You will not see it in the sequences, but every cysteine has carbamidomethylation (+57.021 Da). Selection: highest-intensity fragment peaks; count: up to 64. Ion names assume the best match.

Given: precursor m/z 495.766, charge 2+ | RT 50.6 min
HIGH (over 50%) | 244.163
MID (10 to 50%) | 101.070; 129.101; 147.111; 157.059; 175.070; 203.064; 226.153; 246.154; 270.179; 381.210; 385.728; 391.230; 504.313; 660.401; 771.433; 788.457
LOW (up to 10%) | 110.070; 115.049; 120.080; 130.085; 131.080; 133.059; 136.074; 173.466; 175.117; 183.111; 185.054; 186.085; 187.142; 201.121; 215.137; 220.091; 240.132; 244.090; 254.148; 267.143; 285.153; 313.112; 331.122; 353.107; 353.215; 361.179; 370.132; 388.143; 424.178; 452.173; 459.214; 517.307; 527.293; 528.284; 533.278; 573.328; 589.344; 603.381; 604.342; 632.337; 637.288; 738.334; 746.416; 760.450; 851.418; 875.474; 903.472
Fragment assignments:
147.111,y1
244.163,y2
391.230,y3
504.313,y4
603.381,y5
660.401,y6
788.457,y7
203.064,b2
331.122,b3
388.143,b4
129.101,y1-H2O
130.085,y1-NH3
226.153,y2-H2O
771.433,y7-NH3
185.054,b2-H2O
313.112,b3-H2O
370.132,b4-H2O
175.070,a2
186.085,int(QG)
244.090,int(DQ)
270.179,int(GVL)
285.153,int(QGV)
101.070,immonium Q
120.080,immonium F
Candidate: SDQGVLFPK, 99%
PTMs: none | Chemical formula: C45H71N11O14 | Matched intensity: 64% | Cleavages seen: 7 of 8 | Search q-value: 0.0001 | Source protein: Fructose-bisphosphate aldolase B (H4Q32_021293, A0ABQ8M3J7) | Taxon: Labeo rohita | Order not shown by the fragments: S1-D2

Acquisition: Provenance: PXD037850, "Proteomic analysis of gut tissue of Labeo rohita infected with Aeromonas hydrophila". Sample source (organism): Labeo rohita. Experimental condition: material: intestine tissue; treatment: vehicle (PBS injection); time: 48 hours post infection. Proteolysis was carried out with trypsin. Peptides were fragmented with HCD and the spectra were recorded on Orbitrap Fusion.